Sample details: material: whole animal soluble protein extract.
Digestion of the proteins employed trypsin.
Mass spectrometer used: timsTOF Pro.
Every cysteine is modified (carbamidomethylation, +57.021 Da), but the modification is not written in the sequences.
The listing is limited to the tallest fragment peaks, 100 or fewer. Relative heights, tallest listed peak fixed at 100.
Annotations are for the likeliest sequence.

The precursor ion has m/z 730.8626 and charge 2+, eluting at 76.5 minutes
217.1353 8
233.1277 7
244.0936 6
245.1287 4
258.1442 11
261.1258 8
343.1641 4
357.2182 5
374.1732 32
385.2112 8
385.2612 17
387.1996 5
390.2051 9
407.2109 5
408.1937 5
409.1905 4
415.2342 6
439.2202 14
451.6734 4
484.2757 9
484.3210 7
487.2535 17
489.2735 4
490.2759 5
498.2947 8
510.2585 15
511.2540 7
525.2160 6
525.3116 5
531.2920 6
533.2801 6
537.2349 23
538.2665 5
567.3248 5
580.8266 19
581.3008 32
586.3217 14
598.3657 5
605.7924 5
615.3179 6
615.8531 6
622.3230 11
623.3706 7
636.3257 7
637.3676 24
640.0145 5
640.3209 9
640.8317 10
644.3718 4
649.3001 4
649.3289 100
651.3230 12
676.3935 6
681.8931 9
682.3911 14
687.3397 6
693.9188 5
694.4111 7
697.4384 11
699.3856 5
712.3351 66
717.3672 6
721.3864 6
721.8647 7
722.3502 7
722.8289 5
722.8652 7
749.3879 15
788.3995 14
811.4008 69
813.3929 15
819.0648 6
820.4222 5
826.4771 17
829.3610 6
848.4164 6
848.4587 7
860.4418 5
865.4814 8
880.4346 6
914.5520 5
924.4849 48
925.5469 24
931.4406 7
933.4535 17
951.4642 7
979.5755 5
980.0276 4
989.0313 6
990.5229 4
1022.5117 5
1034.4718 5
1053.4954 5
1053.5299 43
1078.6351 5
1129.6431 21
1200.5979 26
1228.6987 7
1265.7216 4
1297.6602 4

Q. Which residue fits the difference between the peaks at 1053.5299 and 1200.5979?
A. Observed 147.0680, residue mass 147.0684, matched to phenylalanine (F).

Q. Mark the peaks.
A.
439.2202,y3 +YEK
510.2585,y4 +A
581.3008,y5 +A
712.3351,y6 +M
811.4008,y7 +V
924.4849,y8 +L
1053.5299,y9 +E
1200.5979,y10 +F
1297.6602,y11 +P
649.3289,y11 2+
261.1258,b2 +YP
408.1937,b3 +F
537.2349,b4 +E
749.3879,b6 +LV
880.4346,b7 +M
951.4642,b8 +A
1022.5117,b9 +A
258.1442,y2-H2O
640.3209,y11-H2O 2+
933.4535,b8-H2O
233.1277,a2
721.8647,prec-H2O 2+
722.3502,prec-NH3 2+
217.1353,int. PF-CO
245.1287,int. PF
374.1732,int. PFE
390.2051,int. FEL
487.2535,int. PFEL
489.2735,int. FELV
586.3217,int. PFELV
717.3672,int. PFELVM

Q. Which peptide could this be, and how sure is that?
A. YPFELVMAAYEK (0.99)